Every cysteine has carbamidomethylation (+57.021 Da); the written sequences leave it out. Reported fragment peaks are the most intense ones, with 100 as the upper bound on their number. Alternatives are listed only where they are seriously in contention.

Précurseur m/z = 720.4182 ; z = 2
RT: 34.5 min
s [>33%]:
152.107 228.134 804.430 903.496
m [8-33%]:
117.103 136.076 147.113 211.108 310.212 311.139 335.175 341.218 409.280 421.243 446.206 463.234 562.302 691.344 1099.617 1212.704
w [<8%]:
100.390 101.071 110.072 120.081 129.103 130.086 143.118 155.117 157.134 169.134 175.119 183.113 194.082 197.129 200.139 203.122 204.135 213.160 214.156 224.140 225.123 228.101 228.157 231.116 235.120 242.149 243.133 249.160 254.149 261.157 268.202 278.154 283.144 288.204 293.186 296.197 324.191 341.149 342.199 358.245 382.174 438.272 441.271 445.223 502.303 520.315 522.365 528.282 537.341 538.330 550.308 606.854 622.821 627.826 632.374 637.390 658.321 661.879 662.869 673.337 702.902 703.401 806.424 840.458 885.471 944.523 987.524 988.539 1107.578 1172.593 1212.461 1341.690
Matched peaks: imm Q (101.071); y(1)-18 (129.103); y(1)-17 (130.086); y(1) (147.113); a(2) (200.139); b(2)-17 (211.108); internal VL (213.160); internal QL-28 (214.156); internal LE-18 (225.123); b(2) (228.134); internal QL (242.149); internal LE (243.133); internal K[+68.0262]V-28 (268.202); y(2) (278.154); internal K[+68.0262]V (296.197); internal LK[+68.0262] (310.212); b(3)-17 (324.191); y(3) (335.175); b(3) (341.218); internal LK[+68.0262]V (409.280); internal QLK[+68.0262] (438.272); internal VLEV (441.271); y(4)-18 (445.223); y(4)-17 (446.206); y(4) (463.234); b(4)-17 (520.315); internal LK[+68.0262]VL (522.365); b(4) (537.341); y(9)^2+ (550.308); y(5) (562.302); y(10)^2+ (606.854); y(11)-18^2+ (661.879); y(6)-18 (673.337); y(6) (691.344); y(7) (804.430); y(8) (903.496); y(9) (1099.617); y(10) (1212.704)
Rank 1: VQLK[+68.0262]VLEVQGMK
P(correct): 99%
Molecular formula: C65H114N16O18S
Monoisotopic mass: 1438.8218 Da
Precursor mass error: +0.1 ppm
Intensity explained: 57%
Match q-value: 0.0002
From protein: Pyruvate kinase II (pykA, P21599)
Protein's organism: Escherichia coli
Precursor neutral mass: 1438.822 Da

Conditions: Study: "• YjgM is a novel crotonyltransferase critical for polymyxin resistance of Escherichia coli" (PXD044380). The biological material was derived from Escherichia coli. The sample: material: whole-cell protein; genotype: wild type; extract: crotonyl-lysine peptide enrichment. Proteins were digested with trypsin. Fragment spectra were generated by HCD and measured on Q Exactive.